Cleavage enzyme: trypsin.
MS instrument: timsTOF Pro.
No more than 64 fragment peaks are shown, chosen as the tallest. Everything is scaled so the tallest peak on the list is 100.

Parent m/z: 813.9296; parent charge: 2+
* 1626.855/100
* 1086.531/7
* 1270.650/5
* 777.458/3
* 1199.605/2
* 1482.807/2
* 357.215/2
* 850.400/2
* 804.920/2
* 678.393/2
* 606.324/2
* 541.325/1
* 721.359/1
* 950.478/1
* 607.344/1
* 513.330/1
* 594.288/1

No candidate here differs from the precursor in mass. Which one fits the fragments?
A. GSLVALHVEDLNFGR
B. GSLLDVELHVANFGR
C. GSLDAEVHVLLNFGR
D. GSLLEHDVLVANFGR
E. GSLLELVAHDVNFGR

The answer is A. Ion types: b and y; matched: 11 for A, 1 for B, 2 for C, 1 for D and 1 for E.

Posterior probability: 0.99
Labelled peaks: 1626.855 p | 1086.531 y9 | 1270.650 y11 | 777.458 b8 | 1199.605 y10 | 1482.807 y13 | 357.215 b4 | 850.400 y7 | 804.920 p-H2O 2+ | 678.393 b7 | 606.324 y5 | 541.325 b6 | 721.359 y6